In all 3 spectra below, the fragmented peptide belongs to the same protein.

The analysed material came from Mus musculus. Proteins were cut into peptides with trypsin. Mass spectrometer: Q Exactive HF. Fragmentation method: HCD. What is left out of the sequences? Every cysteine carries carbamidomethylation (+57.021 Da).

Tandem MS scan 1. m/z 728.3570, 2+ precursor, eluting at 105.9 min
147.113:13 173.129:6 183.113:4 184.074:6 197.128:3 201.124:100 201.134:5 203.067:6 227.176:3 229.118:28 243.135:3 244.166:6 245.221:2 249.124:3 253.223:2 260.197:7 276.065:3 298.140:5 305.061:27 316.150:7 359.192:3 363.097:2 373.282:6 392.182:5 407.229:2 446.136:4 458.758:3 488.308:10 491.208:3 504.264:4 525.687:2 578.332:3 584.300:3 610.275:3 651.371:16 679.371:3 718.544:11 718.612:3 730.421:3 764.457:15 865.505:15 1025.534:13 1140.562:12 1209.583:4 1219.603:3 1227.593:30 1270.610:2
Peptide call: DLSDCTLYDLLK
Match confidence: 0.99
Runners-up: none found
Marked peaks: 147.113 = y1 | 201.124 = a2 | 203.067 = int SD | 227.176 = int LL | 229.118 = b2 | 260.197 = y2 | 276.065 = int DC | 298.140 = b3-H2O | 316.150 = b3 | 363.097 = int SDC | 373.282 = y3 | 392.182 = int LYD | 488.308 = y4 | 504.264 = y8-H2O++ | 651.371 = y5 | 764.457 = y6 | 865.505 = y7 | 1025.534 = y8 | 1140.562 = y9 | 1209.583 = y10-H2O | 1227.593 = y10

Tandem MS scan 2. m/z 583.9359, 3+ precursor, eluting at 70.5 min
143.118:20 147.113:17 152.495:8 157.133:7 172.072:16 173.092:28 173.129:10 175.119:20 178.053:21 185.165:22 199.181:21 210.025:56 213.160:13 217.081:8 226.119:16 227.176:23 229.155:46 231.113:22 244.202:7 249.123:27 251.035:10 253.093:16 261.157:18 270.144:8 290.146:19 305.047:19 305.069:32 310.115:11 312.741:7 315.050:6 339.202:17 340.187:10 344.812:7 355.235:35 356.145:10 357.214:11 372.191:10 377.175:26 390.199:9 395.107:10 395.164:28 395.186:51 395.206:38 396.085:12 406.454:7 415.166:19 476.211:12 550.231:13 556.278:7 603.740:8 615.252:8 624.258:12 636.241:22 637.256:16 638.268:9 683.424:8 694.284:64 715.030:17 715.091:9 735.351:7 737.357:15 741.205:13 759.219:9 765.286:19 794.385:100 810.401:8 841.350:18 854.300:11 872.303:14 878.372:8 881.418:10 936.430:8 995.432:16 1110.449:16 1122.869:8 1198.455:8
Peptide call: EFLIHDGPFGSCENK
Match confidence: 0.99
Runners-up: none found
Marked peaks: 147.113 = y1 | 249.123 = a2 | 261.157 = y2 | 310.115 = int HDG | 372.191 = b3-H2O | 390.199 = b3 | 550.231 = y4 | 615.252 = y11-H2O++ | 624.258 = y11++ | 637.256 = y5 | 694.284 = y6 | 737.357 = y13++ | 794.385 = b7-H2O | 841.350 = y7 | 995.432 = y9 | 1110.449 = y10

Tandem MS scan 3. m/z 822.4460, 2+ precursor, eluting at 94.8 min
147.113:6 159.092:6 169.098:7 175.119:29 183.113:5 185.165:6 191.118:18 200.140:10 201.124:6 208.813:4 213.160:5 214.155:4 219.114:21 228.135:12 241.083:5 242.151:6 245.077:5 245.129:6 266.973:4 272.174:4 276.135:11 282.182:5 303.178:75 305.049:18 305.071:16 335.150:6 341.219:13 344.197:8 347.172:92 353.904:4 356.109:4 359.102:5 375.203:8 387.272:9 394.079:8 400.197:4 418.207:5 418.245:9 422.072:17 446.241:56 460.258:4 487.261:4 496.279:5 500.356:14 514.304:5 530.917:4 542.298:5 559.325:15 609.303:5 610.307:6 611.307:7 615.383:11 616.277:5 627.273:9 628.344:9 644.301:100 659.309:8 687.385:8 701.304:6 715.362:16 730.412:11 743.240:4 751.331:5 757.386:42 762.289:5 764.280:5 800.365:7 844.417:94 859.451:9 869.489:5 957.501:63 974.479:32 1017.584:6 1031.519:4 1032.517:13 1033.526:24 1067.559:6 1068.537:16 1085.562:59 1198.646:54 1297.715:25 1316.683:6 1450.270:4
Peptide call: AFQVIQLSLPEDQR
Match confidence: 0.99
Runners-up: none found
Marked peaks: 175.119 = y1 | 183.113 = int LS-H2O | 185.165 = int VI-CO | 191.118 = a2 | 200.140 = int QV-CO | 201.124 = int LS | 213.160 = int VI | 214.155 = int IQ-CO | 219.114 = b2 | 228.135 = int QV | 242.151 = int IQ | 245.077 = int ED | 276.135 = int FQ | 303.178 = y2 | 341.219 = int QVI | 347.172 = b3 | 375.203 = int FQV | 400.197 = y3-H2O | 418.207 = y3 | 418.245 = a4 | 446.241 = b4 | 542.298 = b5-NH3 | 559.325 = b5 | 627.273 = y5-NH3 | 644.301 = y5 | 687.385 = b6 | 757.386 = y6 | 844.417 = y7 | 869.489 = b8-H2O | 957.501 = y8 | 1067.559 = y9-H2O | 1068.537 = y9-NH3 | 1085.562 = y9 | 1198.646 = y10 | 1297.715 = y11

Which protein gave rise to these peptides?
Follistatin-related protein 5 (Fstl5, Q8BFR2).

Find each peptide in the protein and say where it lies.
EFLIHDGPFGSCENK (54-68), DLSDCTLYDLLK (212-223), AFQVIQLSLPEDQR (241-254).

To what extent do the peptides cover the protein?
41 out of 847 residues (5%).